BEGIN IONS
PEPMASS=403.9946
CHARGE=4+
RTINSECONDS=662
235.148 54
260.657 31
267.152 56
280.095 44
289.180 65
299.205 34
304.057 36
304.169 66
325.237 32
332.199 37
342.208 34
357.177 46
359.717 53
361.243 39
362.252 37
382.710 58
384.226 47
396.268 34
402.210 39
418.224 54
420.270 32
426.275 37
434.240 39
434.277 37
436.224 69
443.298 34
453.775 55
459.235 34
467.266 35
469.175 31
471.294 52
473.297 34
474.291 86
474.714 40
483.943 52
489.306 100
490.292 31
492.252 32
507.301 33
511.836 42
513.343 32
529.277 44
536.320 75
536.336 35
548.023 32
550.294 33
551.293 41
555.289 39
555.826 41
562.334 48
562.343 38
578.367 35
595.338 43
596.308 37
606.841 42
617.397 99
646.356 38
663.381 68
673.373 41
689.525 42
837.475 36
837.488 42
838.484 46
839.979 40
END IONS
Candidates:
  KSGKYVLGYKQTLK: fairly confident
Modifications: none; Chemical formula: C75H125N19O20; Explained intensity: 19%; Backbone bonds with an ion: 5 of 13; Species: Mus musculus; Precursor neutral mass: 1611.949 Da; Stretches of unproven order: K1-V6, G8-Y9, T12-K14
Ions assigned:
m/z 332.199: b6++
m/z 361.243: y3
m/z 384.226: b4-NH3
m/z 467.266: y8-NH3++
m/z 471.294: y4-H2O
m/z 489.306: y4
m/z 617.397: y5
m/z 646.356: b6-NH3
m/z 663.381: b6
m/z 837.488: y7

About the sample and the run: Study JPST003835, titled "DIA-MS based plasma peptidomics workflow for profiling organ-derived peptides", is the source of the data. The analysed material came from Mus musculus. Sample details: material: liver; extract: endogenous peptide extract. The peptides were analyzed without enzymatic digestion. Mass spectrometer used: timsTOF HT.